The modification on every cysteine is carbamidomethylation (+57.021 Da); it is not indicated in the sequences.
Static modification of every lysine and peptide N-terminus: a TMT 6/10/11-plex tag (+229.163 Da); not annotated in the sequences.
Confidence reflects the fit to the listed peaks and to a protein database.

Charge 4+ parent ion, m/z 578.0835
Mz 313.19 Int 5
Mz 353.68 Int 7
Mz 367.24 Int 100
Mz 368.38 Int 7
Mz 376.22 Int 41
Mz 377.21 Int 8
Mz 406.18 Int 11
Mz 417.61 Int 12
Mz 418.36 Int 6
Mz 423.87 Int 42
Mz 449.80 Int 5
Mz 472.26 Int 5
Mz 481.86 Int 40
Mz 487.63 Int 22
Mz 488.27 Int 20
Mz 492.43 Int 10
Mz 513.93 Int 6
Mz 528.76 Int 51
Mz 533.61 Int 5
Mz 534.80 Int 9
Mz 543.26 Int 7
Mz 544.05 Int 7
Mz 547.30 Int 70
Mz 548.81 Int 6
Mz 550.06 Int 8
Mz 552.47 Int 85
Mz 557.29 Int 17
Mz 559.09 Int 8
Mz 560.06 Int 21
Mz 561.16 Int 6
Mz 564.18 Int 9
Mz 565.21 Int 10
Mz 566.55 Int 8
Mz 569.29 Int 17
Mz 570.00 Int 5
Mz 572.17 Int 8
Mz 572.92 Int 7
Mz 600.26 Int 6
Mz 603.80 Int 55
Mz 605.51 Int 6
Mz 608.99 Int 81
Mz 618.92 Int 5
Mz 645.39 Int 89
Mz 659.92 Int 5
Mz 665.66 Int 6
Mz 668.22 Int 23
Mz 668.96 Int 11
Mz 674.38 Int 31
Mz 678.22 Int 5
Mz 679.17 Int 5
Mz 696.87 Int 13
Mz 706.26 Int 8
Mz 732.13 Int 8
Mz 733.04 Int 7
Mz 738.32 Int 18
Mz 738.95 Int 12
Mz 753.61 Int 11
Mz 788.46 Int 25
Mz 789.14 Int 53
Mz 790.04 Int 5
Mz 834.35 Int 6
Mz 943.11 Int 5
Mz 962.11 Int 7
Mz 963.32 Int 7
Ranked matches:
1) EAEFQQMLEQLKK (high, 99%)
Monoisotopic mass: 2308.3069 Da | Precursor mass error: -0.9 ppm | Bond coverage: 10 of 12 | Order not shown by the fragments: E1-E3
Ion assignments: y2++ 367.24, y1+ 376.22, y1+ iso1 377.21, y3++ 423.87, b6++ 481.86, b7++ 547.30, y5++ 552.47, b3+ 559.09, b8++ 603.80, y6++ 608.99, b9++ 668.22, y7++ 674.38, b4+ 706.26, y8++ 738.32, b11++ 789.14, b5+ 834.35

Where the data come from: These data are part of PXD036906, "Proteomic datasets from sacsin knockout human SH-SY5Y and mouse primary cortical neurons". The sample analysed here came from Mus musculus. Protein cleavage by trypsin. Which fragmentation method? CID. The fragment scans are low resolution (about ±0.5 m/z).